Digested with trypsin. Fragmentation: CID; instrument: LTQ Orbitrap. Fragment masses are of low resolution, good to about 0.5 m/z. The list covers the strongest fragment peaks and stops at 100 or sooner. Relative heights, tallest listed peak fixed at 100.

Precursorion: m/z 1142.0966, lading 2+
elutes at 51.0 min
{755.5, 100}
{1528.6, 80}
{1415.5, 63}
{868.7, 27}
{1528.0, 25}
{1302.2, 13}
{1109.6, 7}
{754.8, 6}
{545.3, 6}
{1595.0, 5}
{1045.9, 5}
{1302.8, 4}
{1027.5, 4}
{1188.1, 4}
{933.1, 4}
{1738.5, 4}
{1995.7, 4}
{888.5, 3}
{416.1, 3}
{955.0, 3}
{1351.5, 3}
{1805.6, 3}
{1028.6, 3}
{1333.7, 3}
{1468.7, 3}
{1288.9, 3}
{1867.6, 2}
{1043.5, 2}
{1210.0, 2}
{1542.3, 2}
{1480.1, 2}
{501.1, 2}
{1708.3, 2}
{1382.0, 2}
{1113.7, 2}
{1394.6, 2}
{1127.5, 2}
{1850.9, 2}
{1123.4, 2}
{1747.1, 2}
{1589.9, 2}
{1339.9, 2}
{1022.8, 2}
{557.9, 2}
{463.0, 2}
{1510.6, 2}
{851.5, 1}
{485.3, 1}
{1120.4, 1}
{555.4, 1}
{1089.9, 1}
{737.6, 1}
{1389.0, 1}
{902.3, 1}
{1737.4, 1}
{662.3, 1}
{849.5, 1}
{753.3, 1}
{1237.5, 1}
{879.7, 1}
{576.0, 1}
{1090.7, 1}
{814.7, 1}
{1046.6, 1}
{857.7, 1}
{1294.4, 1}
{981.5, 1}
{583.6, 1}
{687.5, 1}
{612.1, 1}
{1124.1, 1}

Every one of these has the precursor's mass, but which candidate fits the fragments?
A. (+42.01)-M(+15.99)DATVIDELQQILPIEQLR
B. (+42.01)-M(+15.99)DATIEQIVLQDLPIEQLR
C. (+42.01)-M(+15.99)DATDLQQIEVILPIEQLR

Answer: A ((+42.01)-M(+15.99)DATVIDELQQILPIEQLR).

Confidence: 99%
Peak identities: 416.1: y3+; 545.3: y4+; 755.5: y6+; 868.7: y7+; 1109.6: y9+; 933.1: b8+; 1302.2: b11+; 1415.5: b12+; 1528.6: b13+; 1738.5: b15+; 1867.6: b16+; 1995.7: b17+; 1333.7: y11-NH3+